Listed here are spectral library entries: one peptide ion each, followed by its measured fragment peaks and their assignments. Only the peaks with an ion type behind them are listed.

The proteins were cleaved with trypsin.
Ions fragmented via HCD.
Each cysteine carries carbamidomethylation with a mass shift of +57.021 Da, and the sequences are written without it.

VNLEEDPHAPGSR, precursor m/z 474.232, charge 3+
102.055 / 25% "imm E"
110.071 / 49% "imm H"
112.087 / 13% "imm R-NH3"
141.102 / 10% "AP-CO internal"
158.092 / 17% "y1-NH3"
169.097 / 29% "AP internal"
175.119 / 76% "y1"
186.123 / 9% "a2"
197.092 / 18% "b2-NH3"
200.139 / 32% "NL-CO internal"
207.124 / 19% "PH-CO internal"
209.103 / 18% "HA internal"
214.118 / 42% "b2"
215.139 / 22% "LE-CO internal"
228.134 / 12% "NL internal"
235.119 / 80% "PH internal"
243.133 / 15% "LE internal"
306.155 / 12% "PHA internal"
312.664 / 38% "y6²⁺"
361.190 / 39% "y7²⁺"
399.198 / 14% "y4-NH3"
416.224 / 100% "y4"
487.262 / 70% "y5"
624.321 / 20% "y6"
721.374 / 62% "y7"
Assignment confidence: 0.99

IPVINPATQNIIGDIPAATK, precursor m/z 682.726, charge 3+
101.071 / 27% "imm Q"
129.102 / 56% "y1-H2O"
130.086 / 14% "y1-NH3"
147.113 / 26% "y1"
183.149 / 17% "a2"
211.144 / 26% "b2"
240.134 / 48% "PAA internal"
248.159 / 23% "y2"
286.139 / 37% "IGD internal"
310.213 / 25% "b3"
319.197 / 30% "y3"
341.182 / 23% "PAAT internal"
353.218 / 13% "IPAA internal"
424.253 / 30% "PVIN internal"
487.287 / 100% "y5"
537.339 / 55% "b5"
600.369 / 18% "y6"
705.426 / 14% "b7"
772.419 / 31% "y8"
885.495 / 13% "y9"
Assignment confidence: 0.99

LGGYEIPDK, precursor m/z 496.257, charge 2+
70.066 / 29% "imm P"
84.045 / 12% "imm E-H2O"
84.081 / 23% "imm K-NH3"
86.097 / 100% "imm L/I"
88.040 / 3% "imm D"
102.055 / 9% "imm E"
129.102 / 18% "y1-H2O"
130.086 / 8% "y1-NH3"
136.076 / 25% "imm Y"
143.118 / 6% "a2"
147.113 / 15% "y1"
171.112 / 6% "b2"
193.097 / 5% "GY-CO internal"
213.087 / 6% "PD internal"
221.092 / 4% "GY internal"
228.134 / 3% "b3"
262.139 / 4% "y2"
278.113 / 4% "GGY internal"
359.192 / 21% "y3"
407.155 / 4% "GGYE internal"
Assignment confidence: 0.95